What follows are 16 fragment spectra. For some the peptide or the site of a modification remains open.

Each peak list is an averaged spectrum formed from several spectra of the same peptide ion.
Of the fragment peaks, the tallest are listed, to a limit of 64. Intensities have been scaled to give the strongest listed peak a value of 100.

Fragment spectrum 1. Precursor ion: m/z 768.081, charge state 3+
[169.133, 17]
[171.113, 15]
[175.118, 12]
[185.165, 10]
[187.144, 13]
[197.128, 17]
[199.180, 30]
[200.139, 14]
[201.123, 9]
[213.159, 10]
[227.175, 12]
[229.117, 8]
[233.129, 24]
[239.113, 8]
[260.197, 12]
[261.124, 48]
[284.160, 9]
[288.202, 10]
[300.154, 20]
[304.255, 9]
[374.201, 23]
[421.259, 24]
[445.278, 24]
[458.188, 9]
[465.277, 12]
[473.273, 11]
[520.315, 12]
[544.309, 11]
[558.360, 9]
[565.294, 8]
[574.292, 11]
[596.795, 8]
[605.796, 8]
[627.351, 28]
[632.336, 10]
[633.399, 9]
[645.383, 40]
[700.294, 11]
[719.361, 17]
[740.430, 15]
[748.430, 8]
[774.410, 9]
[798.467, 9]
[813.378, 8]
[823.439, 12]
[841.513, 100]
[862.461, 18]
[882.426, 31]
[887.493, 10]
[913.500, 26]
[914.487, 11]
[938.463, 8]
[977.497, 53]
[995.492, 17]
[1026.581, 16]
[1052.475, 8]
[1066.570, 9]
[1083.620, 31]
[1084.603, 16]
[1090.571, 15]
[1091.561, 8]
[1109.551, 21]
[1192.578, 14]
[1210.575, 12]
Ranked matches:
* PYIVATITSN(+0.98)SAGGQPVSLANLK (prob. 99%)
Molecular formula: C102H168N26O34
Explained intensity: 37%
Organism: Escherichia coli
Order not fixed by the main ion series: P1-Y2, T6-A12, G14-Q15, P16-S18, A20-N21, L22-K23
Peak annotations: 233.13 a2+ | 260.20 y2+ | 261.12 b2+ | 284.16 int. PVS | 374.20 b3+ | 421.26 y8++ | 445.28 y4+ | 473.27 b4+ | 544.31 b5+ | 558.36 y5+ | 627.35 b6-H2O+ | 740.43 b7-H2O+ | 841.51 y8+ | 1026.58 y10+ | 1066.57 y11-NH3+ | 1083.62 y11+

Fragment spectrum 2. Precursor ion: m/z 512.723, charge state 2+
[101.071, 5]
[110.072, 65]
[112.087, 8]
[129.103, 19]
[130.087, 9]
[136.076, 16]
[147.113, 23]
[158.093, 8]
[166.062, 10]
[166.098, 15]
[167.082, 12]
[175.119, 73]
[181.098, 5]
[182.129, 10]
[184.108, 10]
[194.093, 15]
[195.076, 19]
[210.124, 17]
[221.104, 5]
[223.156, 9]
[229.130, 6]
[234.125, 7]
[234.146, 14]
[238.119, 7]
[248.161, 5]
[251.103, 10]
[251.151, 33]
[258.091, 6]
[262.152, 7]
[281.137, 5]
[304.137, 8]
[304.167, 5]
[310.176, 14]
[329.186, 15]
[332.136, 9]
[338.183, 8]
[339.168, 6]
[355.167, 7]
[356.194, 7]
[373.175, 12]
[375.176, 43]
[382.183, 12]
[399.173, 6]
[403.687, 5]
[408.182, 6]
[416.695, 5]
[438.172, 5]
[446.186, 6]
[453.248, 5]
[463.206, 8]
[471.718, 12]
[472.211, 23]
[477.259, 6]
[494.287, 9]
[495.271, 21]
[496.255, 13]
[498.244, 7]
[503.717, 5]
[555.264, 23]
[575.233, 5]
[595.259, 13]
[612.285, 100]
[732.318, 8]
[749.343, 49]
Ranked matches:
* QM(+15.99)HGGGHER (prob. 99%)
Molecular formula: C39H61N17O14S
Explained intensity: 45%
Organism: Escherichia coli
Order not fixed by the main ion series: Q1-M2, G6-E8
Peak annotations: 101.07 a1+ | 110.07 imm. H | 112.09 imm. R-NH3 | 158.09 y1-NH3+ | 175.12 y1+ | 258.09 b2-H2O+ | 375.18 y7++ | 463.21 b5-CH4SO+ | 498.24 y4+ | 503.72 parent-H2O++ | 555.26 y5+ | 595.26 y6-NH3+ | 612.29 y6+ | 732.32 y7-NH3+ | 749.34 y7+

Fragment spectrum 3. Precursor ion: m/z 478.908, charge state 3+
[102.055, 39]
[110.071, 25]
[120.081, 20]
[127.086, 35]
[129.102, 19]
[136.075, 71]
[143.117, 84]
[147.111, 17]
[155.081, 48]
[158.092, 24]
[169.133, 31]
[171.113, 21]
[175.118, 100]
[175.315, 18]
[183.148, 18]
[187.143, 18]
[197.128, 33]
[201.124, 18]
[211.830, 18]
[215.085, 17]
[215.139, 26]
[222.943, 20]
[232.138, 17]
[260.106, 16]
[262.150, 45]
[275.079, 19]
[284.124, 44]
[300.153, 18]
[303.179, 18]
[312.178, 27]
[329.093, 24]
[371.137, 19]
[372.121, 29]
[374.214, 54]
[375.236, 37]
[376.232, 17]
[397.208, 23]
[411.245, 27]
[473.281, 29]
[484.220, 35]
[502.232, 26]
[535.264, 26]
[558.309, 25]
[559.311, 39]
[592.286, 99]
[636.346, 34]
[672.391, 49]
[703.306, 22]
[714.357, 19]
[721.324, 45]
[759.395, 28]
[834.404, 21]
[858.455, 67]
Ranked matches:
* QMELVLEGC(+57.02)LSR (prob. 99%)
Molecular formula: C59H103N17O20S2
Explained intensity: 35%
Organism: Escherichia coli
Order not fixed by the main ion series: Q1-M2, E3-L4
Peak annotations: 102.06 imm. E | 158.09 y1-NH3+ | 175.12 y1+ | 260.11 b2+ | 262.15 y2+ | 300.15 int. LEG | 371.14 b3-H2O+ | 372.12 b3-NH3+ | 375.24 y3+ | 376.23 y3+ M+1 | 484.22 b4-H2O+ | 502.23 b4+ | 535.26 y4+ | 592.29 y5+ | 721.32 y6+ | 834.40 y7+

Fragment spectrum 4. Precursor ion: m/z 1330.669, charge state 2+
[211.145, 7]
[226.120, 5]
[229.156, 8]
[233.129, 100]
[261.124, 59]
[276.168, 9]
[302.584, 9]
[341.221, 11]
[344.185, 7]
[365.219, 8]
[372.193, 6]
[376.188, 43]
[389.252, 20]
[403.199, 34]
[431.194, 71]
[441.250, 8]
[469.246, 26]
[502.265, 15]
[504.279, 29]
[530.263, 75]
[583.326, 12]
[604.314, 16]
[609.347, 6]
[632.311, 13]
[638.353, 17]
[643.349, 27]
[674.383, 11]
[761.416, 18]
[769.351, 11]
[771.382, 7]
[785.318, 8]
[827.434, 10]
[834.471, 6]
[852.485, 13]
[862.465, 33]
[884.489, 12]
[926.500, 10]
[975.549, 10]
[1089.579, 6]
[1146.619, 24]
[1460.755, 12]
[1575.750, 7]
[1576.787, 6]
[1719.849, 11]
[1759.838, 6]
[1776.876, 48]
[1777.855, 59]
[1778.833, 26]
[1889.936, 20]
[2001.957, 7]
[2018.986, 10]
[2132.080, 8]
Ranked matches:
* Q(-17.03)YGVVLQIGGSDQWGNITSGIDLTR (prob. 99%)
Molecular formula: C117H182N32O39
Explained intensity: 56%
Organism: Escherichia coli
Order not fixed by the main ion series: Q1-V4, G10-D12, Q13-W14, G20-I21, T24-R25
Peak annotations: 276.17 y2+ | 341.22 int. VLQ | 389.25 y3+ | 403.20 a4+ | 431.19 b4+ | 502.27 a5+ | 504.28 y4+ | 530.26 b5+ | 643.35 b6+ | 674.38 y6+ | 761.42 y7+ | 862.47 y8+ | 884.49 b8+ | 975.55 y9+ | 1089.58 y10+ | 1146.62 y11+ | 1460.76 y13+ | 1719.85 y16+ | 1759.84 y17-NH3+ | 1776.88 y17+ | 1777.86 y17+ M+1 | 1778.83 y17+ M+2 | 1889.94 y18+

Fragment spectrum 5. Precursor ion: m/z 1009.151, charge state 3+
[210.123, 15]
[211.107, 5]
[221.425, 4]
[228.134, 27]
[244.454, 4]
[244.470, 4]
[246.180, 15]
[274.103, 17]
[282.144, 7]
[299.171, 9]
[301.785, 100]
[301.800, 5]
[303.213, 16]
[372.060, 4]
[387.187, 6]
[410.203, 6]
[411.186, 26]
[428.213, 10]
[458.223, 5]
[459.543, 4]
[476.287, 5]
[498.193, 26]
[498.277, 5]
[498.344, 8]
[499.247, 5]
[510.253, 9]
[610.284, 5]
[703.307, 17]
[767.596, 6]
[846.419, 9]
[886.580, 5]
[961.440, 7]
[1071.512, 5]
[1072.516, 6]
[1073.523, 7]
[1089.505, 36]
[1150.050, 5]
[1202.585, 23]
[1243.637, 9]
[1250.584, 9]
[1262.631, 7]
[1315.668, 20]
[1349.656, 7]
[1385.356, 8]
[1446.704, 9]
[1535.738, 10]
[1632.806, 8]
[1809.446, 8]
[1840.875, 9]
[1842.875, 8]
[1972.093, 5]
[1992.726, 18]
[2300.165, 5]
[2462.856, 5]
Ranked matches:
* QVAEVAEAC(+57.02)VQPAHWSGDVDTLADMVVK (prob. 90%)
Molecular formula: C130H205N35O44S2
Explained intensity: 28%
Organism: Escherichia coli
Order not fixed by the main ion series: Q1-V2, V5-E7, A8-Q11, P12-H14, G17-D24, M25-V26, V27-K28
Peak annotations: 210.12 b2-H2O+ | 211.11 b2-NH3+ | 228.13 b2+ | 246.18 y2+ | 282.14 b3-NH3+ | 299.17 b3+ | 410.20 b4-H2O+ | 411.19 b4-NH3+ | 428.21 b4+ | 476.29 y4+ | 510.25 b5-NH3+ | 1150.05 y21++ | 1262.63 y12+ | 1349.66 y13+ | 1535.74 y14+ | 1840.88 y17+

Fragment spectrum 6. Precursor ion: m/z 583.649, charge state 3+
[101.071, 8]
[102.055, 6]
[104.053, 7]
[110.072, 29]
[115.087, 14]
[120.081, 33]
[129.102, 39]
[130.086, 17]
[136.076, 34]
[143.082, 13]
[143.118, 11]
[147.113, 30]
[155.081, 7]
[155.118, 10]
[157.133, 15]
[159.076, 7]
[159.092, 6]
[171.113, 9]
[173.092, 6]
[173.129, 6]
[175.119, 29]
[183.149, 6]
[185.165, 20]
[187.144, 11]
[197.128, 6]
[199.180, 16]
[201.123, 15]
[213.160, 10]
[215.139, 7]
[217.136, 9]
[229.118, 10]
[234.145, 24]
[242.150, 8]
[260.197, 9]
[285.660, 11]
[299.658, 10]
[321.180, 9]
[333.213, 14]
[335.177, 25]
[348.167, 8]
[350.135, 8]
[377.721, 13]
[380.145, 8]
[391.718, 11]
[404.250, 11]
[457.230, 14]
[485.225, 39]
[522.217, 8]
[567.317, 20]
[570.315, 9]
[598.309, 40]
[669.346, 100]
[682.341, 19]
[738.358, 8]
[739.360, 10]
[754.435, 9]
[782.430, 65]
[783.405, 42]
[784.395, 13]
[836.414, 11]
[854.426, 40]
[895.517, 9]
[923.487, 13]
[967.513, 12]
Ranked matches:
* Q(-17.03)VHHIAIIATDYAVSK (prob. 99%)
Molecular formula: C80H125N21O23
Explained intensity: 63%
Organism: Escherichia coli
Order not fixed by the main ion series: Q1-H3, A9-T10
Peak annotations: 110.07 imm. H | 129.10 y1-H2O+ | 130.09 y1-NH3+ | 136.08 imm. Y | 143.12 int. AV-CO | 147.11 y1+ | 155.08 int. AT-H2O | 171.11 int. AV | 173.09 int. AT | 234.15 y2+ | 299.66 b5++ | 333.21 y3+ | 335.18 b6++ | 348.17 b3+ | 350.14 int. DYA | 380.15 int. TDY | 391.72 b7++ | 404.25 y4+ | 457.23 a4+ | 485.23 b4+ | 567.32 y5+ | 570.32 a5+ | 598.31 b5+ | 669.35 b6+ | 682.34 y6+ | 754.44 a7+ | 782.43 b7+ | 836.41 y8-H2O+ | 854.43 y8+ | 895.52 b8+ | 967.51 y9+

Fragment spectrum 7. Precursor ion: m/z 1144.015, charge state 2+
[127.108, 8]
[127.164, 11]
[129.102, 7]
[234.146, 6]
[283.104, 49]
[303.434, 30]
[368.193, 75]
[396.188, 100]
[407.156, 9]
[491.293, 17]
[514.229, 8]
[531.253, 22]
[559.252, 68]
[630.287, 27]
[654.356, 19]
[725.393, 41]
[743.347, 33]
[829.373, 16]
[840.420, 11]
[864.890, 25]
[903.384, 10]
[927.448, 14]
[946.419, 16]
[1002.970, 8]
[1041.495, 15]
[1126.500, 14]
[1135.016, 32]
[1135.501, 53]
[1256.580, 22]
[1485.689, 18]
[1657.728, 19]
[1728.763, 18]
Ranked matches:
* Q(-17.03)GNLYAGDTQNTNSDAYTRSK (prob. 99%)
Molecular formula: C94H143N29O38
Explained intensity: 91%
Order not fixed by the main ion series: Q1-N3, G7-D8, N11-T12, T18-R19, S20-K21
Peak annotations: 129.10 y1-H2O+ | 234.15 y2+ | 283.10 b3+ | 368.19 a4+ | 396.19 b4+ | 407.16 int. YAGD | 491.29 y4+ | 531.25 a5+ | 559.25 b5+ | 630.29 b6+ | 654.36 y5+ | 725.39 y6+ | 743.35 y13++ | 829.37 y15++ | 840.42 y7+ | 864.89 y16++ | 903.38 b9+ | 927.45 y8+ | 946.42 y17++ | 1002.97 y18++ | 1041.50 y9+ | 1135.02 parent-H2O++ | 1135.50 parent-NH3++ | 1256.58 y11+ | 1485.69 y13+ | 1657.73 y15+ | 1728.76 y16+

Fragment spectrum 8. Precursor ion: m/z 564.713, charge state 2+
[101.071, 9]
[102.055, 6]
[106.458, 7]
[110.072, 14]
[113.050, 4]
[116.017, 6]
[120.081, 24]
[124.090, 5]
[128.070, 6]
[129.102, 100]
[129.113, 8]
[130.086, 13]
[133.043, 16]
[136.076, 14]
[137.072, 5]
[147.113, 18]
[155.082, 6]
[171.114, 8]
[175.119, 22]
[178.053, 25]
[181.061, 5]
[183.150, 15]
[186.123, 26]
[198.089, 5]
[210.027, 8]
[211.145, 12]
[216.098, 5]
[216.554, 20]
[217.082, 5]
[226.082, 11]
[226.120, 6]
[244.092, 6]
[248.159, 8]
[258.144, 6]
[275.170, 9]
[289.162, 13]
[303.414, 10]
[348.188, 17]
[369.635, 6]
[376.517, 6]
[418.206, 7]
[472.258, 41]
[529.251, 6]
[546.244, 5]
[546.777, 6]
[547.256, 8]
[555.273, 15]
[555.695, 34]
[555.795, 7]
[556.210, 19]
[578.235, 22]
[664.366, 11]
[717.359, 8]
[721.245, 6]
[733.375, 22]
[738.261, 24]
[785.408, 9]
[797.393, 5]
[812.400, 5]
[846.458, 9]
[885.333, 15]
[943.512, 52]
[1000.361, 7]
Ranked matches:
* QDFC(+57.02)C(+57.02)ENR (prob. 99%)
Molecular formula: C43H65N15O17S2
Explained intensity: 24%
Order not fixed by the main ion series: none
Peak annotations: 101.07 a1+ | 102.06 imm. E | 120.08 imm. F | 129.11 imm. R | 133.04 imm. C(cam) | 175.12 y1+ | 216.10 a2+ | 226.08 b2-H2O+ | 244.09 b2+ | 289.16 y2+ | 369.64 y5++ | 418.21 y3+ | 578.24 y4+ | 721.25 y5-NH3+ | 738.26 y5+ | 885.33 y6+ | 1000.36 y7+

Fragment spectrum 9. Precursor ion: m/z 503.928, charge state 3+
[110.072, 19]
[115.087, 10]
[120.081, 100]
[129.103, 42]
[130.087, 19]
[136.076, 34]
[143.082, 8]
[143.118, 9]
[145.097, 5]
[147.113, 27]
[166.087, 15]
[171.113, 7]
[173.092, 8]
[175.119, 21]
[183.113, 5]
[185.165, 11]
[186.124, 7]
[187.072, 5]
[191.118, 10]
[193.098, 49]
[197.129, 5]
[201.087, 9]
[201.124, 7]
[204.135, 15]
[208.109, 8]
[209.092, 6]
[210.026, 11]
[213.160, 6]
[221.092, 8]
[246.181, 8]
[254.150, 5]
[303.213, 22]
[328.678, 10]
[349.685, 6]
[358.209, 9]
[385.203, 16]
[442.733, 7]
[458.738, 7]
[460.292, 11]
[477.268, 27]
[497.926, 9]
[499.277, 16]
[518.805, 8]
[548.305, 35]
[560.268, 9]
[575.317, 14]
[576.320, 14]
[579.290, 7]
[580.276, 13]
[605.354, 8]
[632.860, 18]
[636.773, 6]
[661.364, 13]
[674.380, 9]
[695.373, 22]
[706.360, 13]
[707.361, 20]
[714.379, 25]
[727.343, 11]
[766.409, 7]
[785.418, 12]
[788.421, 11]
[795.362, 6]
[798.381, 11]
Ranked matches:
* QPAGKDFAFAGSSVK (prob. 90%)
Molecular formula: C68H104N18O21
Explained intensity: 38%
Organism: Escherichia coli
Order not fixed by the main ion series: Q1-F7, G11-S13
Peak annotations: 120.08 imm. F | 129.10 y1-H2O+ | 130.09 y1-NH3+ | 147.11 y1+ | 208.11 b2-H2O+ | 209.09 b2-NH3+ | 246.18 y2+ | 477.27 y5+ | 497.93 parent-H2O+++ | 548.31 y6+ | 579.29 b6-H2O+ | 580.28 b6-NH3+ | 695.37 y7+ | 727.34 b7-NH3+ | 766.41 y8+ | 798.38 b8-NH3+

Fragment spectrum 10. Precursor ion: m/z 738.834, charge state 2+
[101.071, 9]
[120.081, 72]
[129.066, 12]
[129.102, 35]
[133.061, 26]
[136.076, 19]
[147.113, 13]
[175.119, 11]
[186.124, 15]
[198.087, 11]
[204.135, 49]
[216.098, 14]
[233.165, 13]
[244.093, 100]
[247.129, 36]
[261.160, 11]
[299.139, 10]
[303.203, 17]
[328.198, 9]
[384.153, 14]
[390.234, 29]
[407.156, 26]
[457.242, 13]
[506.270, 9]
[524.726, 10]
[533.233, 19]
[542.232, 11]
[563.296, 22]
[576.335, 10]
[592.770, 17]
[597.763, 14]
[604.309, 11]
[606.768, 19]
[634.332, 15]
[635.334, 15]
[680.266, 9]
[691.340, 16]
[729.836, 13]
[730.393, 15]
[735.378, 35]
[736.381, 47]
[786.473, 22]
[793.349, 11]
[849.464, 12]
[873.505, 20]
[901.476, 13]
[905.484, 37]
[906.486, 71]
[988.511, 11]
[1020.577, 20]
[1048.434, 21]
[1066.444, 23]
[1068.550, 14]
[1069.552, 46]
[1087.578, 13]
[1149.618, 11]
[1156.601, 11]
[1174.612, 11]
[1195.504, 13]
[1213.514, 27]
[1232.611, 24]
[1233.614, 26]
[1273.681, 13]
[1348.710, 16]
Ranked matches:
* QGTDTGHLN(+0.98)GTFLD (prob. 60%)
Peak annotations: 101.07 a1+ | 120.08 imm. F | 247.13 y2+ | 384.15 b4-H2O+ | 533.23 b11-H2O++ | 542.23 b11++ | 606.77 b12-H2O++ | 680.27 b7-NH3+ | 729.84 parent-H2O++ | 793.35 b8-NH3+ | 1066.44 b11-NH3+ | 1213.51 b12-NH3+

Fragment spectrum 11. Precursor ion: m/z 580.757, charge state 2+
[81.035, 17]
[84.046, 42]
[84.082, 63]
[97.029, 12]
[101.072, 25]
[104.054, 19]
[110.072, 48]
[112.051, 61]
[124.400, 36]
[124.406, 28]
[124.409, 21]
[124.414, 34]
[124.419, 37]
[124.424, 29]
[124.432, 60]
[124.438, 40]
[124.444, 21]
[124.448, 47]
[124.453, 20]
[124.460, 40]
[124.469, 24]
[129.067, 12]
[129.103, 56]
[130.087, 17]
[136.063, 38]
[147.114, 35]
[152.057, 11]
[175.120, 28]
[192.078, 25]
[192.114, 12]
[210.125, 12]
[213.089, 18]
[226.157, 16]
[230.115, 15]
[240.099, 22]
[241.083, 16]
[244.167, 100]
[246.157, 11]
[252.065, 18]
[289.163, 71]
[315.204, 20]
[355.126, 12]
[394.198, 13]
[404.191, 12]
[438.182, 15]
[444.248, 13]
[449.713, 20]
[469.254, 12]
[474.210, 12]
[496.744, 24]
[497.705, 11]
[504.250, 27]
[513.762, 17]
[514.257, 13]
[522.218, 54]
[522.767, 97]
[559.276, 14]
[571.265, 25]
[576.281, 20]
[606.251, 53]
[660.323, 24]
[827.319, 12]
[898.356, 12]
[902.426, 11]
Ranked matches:
* QEN(+0.98)QTDEAPK (prob. 99%)
Molecular formula: C46H73N13O22
Explained intensity: 27%
Organism: Escherichia coli
Order not fixed by the main ion series: Q1-Q4
Peak annotations: 84.05 imm. E-H2O | 84.08 imm. K-NH3 | 101.07 a1+ | 129.10 y1-H2O+ | 130.09 y1-NH3+ | 147.11 y1+ | 226.16 y2-H2O+ | 230.12 a2+ | 240.10 b2-H2O+ | 241.08 b2-NH3+ | 244.17 y2+ | 315.20 y3+ | 355.13 b3-H2O+ | 444.25 y4+ | 559.28 y5+ | 660.32 y6+

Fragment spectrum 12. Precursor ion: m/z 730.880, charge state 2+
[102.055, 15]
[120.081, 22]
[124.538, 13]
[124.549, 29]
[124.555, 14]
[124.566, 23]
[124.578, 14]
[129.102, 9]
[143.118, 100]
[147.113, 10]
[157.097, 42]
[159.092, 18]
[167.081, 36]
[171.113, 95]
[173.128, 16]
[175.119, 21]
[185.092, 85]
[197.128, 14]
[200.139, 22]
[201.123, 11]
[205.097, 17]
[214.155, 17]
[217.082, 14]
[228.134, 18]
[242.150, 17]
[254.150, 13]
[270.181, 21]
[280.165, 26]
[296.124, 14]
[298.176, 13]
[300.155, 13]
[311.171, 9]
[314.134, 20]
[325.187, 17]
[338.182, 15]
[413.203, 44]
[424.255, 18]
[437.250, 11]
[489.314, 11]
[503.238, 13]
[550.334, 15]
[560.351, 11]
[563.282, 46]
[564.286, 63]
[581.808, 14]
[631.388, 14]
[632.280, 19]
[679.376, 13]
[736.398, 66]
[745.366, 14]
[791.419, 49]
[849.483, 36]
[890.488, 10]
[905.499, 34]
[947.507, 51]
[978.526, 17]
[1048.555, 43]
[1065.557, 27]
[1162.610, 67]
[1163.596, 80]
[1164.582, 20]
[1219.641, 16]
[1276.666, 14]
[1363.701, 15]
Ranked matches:
* PSIDTGVC(+57.02)AASVRK (prob. 99%)
Molecular formula: C60H105N19O21S
Explained intensity: 30%
Organism: Escherichia coli
Order not fixed by the main ion series: S11-R13
Peak annotations: 129.10 y1-H2O+ | 147.11 y1+ | 157.10 a2+ | 167.08 b2-H2O+ | 185.09 b2+ | 270.18 a3+ | 280.17 b3-H2O+ | 298.18 b3+ | 413.20 b4+ | 489.31 y4+ | 560.35 y5+ | 631.39 y6+ | 791.42 y7+ | 890.49 y8+ | 947.51 y9+ | 1048.56 y10+ | 1276.67 y12+ | 1363.70 y13+

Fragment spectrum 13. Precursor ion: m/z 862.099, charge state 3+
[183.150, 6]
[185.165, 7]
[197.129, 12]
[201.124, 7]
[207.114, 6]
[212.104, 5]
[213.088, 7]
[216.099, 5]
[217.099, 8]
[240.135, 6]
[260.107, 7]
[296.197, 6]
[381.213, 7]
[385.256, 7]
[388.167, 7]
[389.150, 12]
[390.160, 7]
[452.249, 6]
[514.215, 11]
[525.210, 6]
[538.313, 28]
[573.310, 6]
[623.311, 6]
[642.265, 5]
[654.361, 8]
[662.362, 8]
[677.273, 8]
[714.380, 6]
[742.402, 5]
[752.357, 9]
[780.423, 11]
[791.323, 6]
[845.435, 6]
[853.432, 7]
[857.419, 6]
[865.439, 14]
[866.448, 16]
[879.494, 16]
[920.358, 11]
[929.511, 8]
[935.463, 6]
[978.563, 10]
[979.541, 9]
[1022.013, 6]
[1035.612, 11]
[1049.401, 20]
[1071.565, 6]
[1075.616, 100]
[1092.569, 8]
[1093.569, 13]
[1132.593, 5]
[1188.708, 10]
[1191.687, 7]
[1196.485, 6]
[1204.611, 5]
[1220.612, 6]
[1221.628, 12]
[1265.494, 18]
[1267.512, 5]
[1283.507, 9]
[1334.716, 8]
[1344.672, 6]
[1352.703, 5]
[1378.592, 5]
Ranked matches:
* PTEGEYNEEFSLLPVVNYLKDK (prob. 99%)
Molecular formula: C118H178N26O39
Explained intensity: 48%
Organism: Escherichia coli
Order not fixed by the main ion series: P1-E5, N17-K22
Peak annotations: 197.13 int. PV | 201.12 int. SL | 296.20 int. PVV | 514.22 b5+ | 538.31 y9++ | 573.31 int. PVVNY | 677.27 b6+ | 780.42 y6+ | 791.32 b7+ | 879.49 y7+ | 920.36 b8+ | 978.56 y8+ | 1049.40 b9+ | 1075.62 y9+ | 1188.71 y10+ | 1196.49 b10+ | 1265.49 b11-H2O+ | 1283.51 b11+ | 1378.59 b12-H2O+

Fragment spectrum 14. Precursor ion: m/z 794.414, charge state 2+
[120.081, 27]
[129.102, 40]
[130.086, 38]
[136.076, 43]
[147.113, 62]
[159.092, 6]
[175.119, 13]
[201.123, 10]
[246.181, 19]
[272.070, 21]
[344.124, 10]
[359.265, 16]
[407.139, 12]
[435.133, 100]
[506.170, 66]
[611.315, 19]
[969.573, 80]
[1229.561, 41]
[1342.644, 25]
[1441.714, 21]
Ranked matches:
* Q(-17.03)C(+57.02)YALPERLDLVK (prob. 99%)
Molecular formula: C71H114N18O21S
Explained intensity: 90%
Organism: Escherichia coli
Order not fixed by the main ion series: Q1-C2, P6-D10
Peak annotations: 129.10 y1-H2O+ | 130.09 y1-NH3+ | 136.08 imm. Y | 147.11 y1+ | 246.18 y2+ | 272.07 b2+ | 359.27 y3+ | 407.14 a3+ | 435.13 b3+ | 506.17 b4+ | 611.32 int. PERLD | 969.57 y8+ | 1229.56 b10+ | 1342.64 b11+ | 1441.71 b12+

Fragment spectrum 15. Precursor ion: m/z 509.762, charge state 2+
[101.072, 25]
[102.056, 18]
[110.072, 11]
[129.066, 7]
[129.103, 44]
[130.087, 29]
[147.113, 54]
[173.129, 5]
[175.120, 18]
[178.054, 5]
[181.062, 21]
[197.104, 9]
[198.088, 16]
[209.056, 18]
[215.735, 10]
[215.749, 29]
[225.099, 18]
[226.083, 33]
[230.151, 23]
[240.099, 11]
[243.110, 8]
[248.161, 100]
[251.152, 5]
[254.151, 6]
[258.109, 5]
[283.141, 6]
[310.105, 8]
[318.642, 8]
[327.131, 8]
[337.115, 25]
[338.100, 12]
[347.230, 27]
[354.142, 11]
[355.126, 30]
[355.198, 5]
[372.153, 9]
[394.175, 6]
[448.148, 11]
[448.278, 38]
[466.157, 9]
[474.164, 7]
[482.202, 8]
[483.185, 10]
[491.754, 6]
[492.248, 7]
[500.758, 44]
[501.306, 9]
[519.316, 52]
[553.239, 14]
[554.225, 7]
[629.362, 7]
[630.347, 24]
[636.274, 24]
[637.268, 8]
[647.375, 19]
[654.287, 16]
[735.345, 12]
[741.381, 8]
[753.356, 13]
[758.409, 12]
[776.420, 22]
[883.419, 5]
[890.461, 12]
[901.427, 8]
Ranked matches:
* QNEQATVTK (prob. 99%)
Molecular formula: C41H71N13O17
Explained intensity: 69%
Order not fixed by the main ion series: none
Peak annotations: 101.07 a1+ | 102.06 imm. E | 129.10 y1-H2O+ | 130.09 y1-NH3+ | 147.11 y1+ | 225.10 b2-H2O+ | 226.08 b2-NH3+ | 230.15 y2-H2O+ | 240.10 int. EQ-H2O | 243.11 b2+ | 248.16 y2+ | 258.11 int. EQ | 347.23 y3+ | 354.14 b3-H2O+ | 355.13 b3-NH3+ | 372.15 b3+ | 448.28 y4+ | 482.20 b4-H2O+ | 483.19 b4-NH3+ | 500.76 parent-H2O++ | 501.31 y5-H2O+ | 519.32 y5+ | 553.24 b5-H2O+ | 554.23 b5-NH3+ | 629.36 y6-H2O+ | 630.35 y6-NH3+ | 647.38 y6+ | 654.29 b6-H2O+ | 753.36 b7-H2O+ | 758.41 y7-H2O+ | 776.42 y7+ | 890.46 y8+

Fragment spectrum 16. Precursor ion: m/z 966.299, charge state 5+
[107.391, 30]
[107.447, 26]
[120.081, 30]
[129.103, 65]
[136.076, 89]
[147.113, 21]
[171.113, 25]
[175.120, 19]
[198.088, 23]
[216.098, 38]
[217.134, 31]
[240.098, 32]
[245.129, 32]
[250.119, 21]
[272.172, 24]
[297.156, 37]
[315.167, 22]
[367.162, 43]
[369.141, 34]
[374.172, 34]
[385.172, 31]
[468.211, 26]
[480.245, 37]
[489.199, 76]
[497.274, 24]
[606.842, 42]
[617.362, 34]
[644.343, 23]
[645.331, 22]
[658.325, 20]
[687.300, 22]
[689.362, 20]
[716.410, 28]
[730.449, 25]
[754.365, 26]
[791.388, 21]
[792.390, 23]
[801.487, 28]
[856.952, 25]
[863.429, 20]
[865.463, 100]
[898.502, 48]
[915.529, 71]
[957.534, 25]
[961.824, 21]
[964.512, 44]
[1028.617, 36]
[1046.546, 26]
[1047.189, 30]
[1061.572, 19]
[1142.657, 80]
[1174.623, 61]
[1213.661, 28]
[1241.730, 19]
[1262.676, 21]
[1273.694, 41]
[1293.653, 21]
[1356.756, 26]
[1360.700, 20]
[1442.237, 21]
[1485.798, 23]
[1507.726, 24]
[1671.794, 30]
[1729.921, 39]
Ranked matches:
* QSVSIFINNKVPVDNITILHC(+57.02)NTEYPTPFEDVNLNAINDLKK (prob. 90%)
Molecular formula: C215H340N56O68S
Explained intensity: 63%
Order not fixed by the main ion series: Q1-S2, S4-Y25, P26-T27, P28-F29, N38-K41
Peak annotations: 120.08 imm. F | 129.10 y1-H2O+ | 136.08 imm. Y | 147.11 y1+ | 198.09 b2-H2O+ | 216.10 b2+ | 217.13 int. PF-CO | 245.13 int. PF | 297.16 b3-H2O+ | 315.17 b3+ | 374.17 int. PFE | 385.17 b4-NH3+ | 489.20 int. PFED | 497.27 b5-H2O+ | 606.84 b11-H2O++ | 617.36 y5+ | 644.34 b6-H2O+ | 645.33 b6-NH3+ | 687.30 int. PTPFED | 730.45 y6+ | 801.49 y7+ | 856.95 y15-NH3++ | 865.46 y15++ | 898.50 y8-NH3+ | 915.53 y8+ | 964.51 y17++ | 1028.62 y9+ | 1142.66 y10+ | 1213.66 b11-NH3+ | 1241.73 y11+ | 1356.76 y12+ | 1360.70 b24-NH3++ | 1442.24 b25-NH3++ | 1485.80 y13+ | 1729.92 y15+

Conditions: Organism(s): Escherichia coli. Peptide fragmentation: HCD.